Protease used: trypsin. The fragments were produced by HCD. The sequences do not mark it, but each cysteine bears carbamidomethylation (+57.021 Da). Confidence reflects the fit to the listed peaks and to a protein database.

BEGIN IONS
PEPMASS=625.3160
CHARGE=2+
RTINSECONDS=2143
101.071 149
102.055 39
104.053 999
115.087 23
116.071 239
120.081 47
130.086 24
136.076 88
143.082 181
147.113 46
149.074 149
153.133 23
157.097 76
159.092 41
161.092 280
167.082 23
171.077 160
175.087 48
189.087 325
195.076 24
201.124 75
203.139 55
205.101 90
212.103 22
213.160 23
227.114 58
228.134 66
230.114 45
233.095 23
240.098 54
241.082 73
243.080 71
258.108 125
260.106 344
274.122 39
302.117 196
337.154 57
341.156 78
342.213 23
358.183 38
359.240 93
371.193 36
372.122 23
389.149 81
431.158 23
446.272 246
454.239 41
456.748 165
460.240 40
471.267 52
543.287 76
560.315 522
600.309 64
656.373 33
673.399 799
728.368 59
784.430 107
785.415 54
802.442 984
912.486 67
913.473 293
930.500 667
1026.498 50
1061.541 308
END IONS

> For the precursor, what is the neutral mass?
The value is 1248.617 Da, the product of (m/z − 1.00728) and 2.

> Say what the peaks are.
101.071 (immonium Q), 102.055 (immonium E), 104.053 (immonium M), 161.092 (a2), 171.077 (b2-H2O), 189.087 (b2), 203.139 (y2), 205.101 (TM-CO internal), 228.134 (LN internal), 230.114 (QE-CO internal), 233.095 (TM internal), 240.098 (QE-H2O internal), 258.108 (QE internal), 260.106 (MQ internal), 302.117 (b3-H2O), 342.213 (y3-NH3), 358.183 (NSR internal), 359.240 (y3), 371.193 (QEL internal), 389.149 (MQE internal), 431.158 (b4-NH3), 446.272 (y4), 456.748 (y8-H2O 2+), 471.267 (LNSR internal), 543.287 (y5-NH3), 560.315 (y5), 656.373 (y6-NH3), 673.399 (y6), 784.430 (y7-H2O), 785.415 (y7-NH3), 802.442 (y7), 912.486 (y8-H2O), 913.473 (y8-NH3), 930.500 (y8), 1061.541 (y9)

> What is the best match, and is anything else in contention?
STMQELNSRLA
Conf.: 99%
Alternative assignments: nothing close

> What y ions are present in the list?
y2, y3, y4, y5, y6, y7, y8 and y9.

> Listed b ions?
b2.